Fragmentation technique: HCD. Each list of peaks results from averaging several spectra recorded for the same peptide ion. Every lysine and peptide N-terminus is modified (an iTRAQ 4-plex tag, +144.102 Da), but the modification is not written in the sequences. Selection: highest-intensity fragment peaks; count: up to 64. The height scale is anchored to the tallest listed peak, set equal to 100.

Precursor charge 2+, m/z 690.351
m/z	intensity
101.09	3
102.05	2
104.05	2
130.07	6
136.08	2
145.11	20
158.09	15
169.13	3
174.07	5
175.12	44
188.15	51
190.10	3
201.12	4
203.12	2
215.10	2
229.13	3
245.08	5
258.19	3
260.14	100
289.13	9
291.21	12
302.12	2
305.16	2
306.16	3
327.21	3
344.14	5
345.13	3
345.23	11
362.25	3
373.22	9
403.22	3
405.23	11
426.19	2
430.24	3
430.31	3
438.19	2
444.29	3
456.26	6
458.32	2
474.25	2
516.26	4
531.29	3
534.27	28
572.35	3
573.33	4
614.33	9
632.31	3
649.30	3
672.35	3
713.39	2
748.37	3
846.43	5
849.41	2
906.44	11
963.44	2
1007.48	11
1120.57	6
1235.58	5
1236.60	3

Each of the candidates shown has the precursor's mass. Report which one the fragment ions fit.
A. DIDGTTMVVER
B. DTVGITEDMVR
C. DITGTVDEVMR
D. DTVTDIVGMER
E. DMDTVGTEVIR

DITGTVDEVMR, choice C. Tally of matched b and y ions: 6 for A, 5 for B, 14 for C, 3 for D and 3 for E.

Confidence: 99%
Ions assigned: imm E (102.05); imm M (104.05); intact tag (145.11); y1-NH3 (158.09); y1 (175.12); internal TV (201.12); internal VD (215.10); internal DE (245.08); b1 (260.14); y2-NH3 (289.13); y2 (306.16); internal VDE (344.14); a2 (345.23); b2 (373.22); y3 (405.23); b3-H2O (456.26); y4-H2O (516.26); b4 (531.29); y4 (534.27); b5-H2O (614.33); y5 (649.30); b6-H2O (713.39); y6 (748.37); b7 (846.43); y7 (849.41); y8 (906.44); y9 (1007.48); y10 (1120.57)